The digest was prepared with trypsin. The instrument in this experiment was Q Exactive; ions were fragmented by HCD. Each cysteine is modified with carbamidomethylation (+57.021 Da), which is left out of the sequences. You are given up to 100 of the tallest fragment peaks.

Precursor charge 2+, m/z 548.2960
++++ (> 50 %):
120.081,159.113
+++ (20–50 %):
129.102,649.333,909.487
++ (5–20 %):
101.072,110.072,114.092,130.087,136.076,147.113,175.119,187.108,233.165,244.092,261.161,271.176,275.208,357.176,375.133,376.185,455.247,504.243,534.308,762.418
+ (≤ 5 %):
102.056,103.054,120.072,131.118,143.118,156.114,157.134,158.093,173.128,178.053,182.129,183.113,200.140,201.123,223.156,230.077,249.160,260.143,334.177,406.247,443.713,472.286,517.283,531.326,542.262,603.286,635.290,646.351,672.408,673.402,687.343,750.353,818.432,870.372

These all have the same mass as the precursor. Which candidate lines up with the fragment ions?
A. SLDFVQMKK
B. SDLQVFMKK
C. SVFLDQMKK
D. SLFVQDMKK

C

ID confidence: confident, 99%
Ions assigned: 147.113 y1, 275.208 y2, 406.247 y3, 534.308 y4, 649.333 y5, 762.418 y6, 909.487 y7, 455.247 y7++, 187.108 b2, 334.177 b3, 129.102 y1-H2O, 130.087 y1-NH3, 517.283 y4-NH3, 159.113 a2, 233.165 internal-FL-CO, 244.092 internal-DQ, 260.143 internal-MK, 261.161 internal-FL, 357.176 internal-LDQ, 375.133 internal-DQM, 376.185 internal-FLD, 504.243 internal-FLDQ, 101.072 imm. Q, 120.081 imm. F